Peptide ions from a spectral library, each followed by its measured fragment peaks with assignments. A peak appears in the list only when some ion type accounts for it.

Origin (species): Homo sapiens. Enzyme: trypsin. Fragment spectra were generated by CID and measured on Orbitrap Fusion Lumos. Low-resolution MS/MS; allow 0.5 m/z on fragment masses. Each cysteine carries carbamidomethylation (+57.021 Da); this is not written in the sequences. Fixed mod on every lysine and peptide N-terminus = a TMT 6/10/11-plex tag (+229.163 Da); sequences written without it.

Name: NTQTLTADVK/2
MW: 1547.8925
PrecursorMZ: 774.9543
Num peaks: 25
344.21 87 b1+
376.27 205 y1+
417.16 33 a2+
445.22 71 b2+
475.33 962 y2+
573.33 143 b3+
590.36 108 y3+
656.33 38 b4-H2O+
661.40 119 y4+
674.37 171 b4+
744.46 148 y5-H2O+
762.43 206 y5+
766.12 667 precursor-H2O++
787.45 138 b5+
875.53 117 y6+
888.48 127 b6+
941.56 43 b7-H2O+
976.62 200 y7+
1057.53 58 b8-NH3+
1074.52 999 b8+
1075.50 61 b8+ iso1
1087.62 38 y8-NH3+
1104.66 105 y8+
1173.61 171 b9+
1205.68 130 y9+
P(correct): 99%